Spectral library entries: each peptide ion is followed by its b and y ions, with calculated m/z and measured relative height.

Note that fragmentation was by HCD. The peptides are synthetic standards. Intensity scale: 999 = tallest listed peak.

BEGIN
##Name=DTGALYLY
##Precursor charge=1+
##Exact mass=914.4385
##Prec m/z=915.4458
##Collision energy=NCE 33
Ion m/z | I(rel) | ion
182.081 | 40 | y1
217.082 | 80 | b2
274.103 | 260 | b3
295.165 | 130 | y2
345.140 | 999 | b4
458.225 | 639 | b5
571.313 | 40 | y4
621.288 | 310 | b6
734.372 | 50 | b7
END

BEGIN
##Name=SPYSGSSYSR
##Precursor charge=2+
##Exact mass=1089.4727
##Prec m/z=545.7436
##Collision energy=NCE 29
Ion m/z | I(rel) | ion
175.119 | 30 | y1
185.092 | 260 | b2
262.151 | 20 | y2
348.155 | 140 | b3
425.214 | 30 | y3
435.187 | 70 | b4
453.701 | 40 | y8++
492.209 | 20 | b5
502.228 | 450 | y9++
512.246 | 70 | y4
599.278 | 110 | y5
656.300 | 519 | y6
743.332 | 999 | y7
906.395 | 679 | y8
916.368 | 10 | b9
1003.448 | 20 | y9
END

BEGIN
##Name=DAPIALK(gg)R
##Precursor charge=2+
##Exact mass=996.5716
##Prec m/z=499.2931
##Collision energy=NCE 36
Ion m/z | I(rel) | ion
175.119 | 80 | y1
187.071 | 40 | b2
284.124 | 60 | b3
357.735 | 10 | y5++
397.208 | 10 | b4
406.261 | 180 | y6++
417.257 | 70 | y2
530.341 | 180 | y3
601.378 | 999 | y4
714.462 | 400 | y5
811.515 | 230 | y6
END

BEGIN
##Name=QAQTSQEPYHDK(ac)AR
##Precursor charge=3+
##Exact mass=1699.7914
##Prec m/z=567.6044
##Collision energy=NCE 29
Ion m/z | I(rel) | ion
175.119 | 20 | y1
200.103 | 200 | b2
246.156 | 20 | y2
328.162 | 40 | b3
334.677 | 180 | y5++
416.209 | 30 | y6++
416.262 | 130 | y3
464.735 | 849 | y7++
529.257 | 140 | y8++
531.289 | 190 | y4
593.286 | 130 | y9++
636.802 | 829 | y10++
668.347 | 250 | y5
687.326 | 999 | y11++
751.355 | 310 | y12++
786.874 | 160 | y13++
831.411 | 100 | y6
928.464 | 609 | y7
1057.506 | 90 | y8
1185.565 | 30 | y9
END

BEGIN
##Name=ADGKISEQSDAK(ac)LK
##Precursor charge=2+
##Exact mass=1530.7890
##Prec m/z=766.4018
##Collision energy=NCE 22
Ion m/z | I(rel) | ion
147.113 | 30 | y1
260.197 | 30 | y2
372.188 | 100 | b4
430.302 | 30 | y3
485.272 | 250 | b5
501.340 | 120 | y4
572.304 | 50 | b6
636.807 | 20 | b12++
644.859 | 50 | y11++
673.370 | 999 | y12++
693.349 | 60 | b13++
701.346 | 110 | b7
703.398 | 80 | y6
730.883 | 20 | y13++
829.405 | 60 | b8
831.457 | 120 | y7
916.437 | 20 | b9
960.500 | 70 | y8
1031.464 | 80 | b10
1047.532 | 430 | y9
1102.501 | 20 | b11
1160.616 | 230 | y10
1272.607 | 60 | b12
1385.691 | 70 | b13
END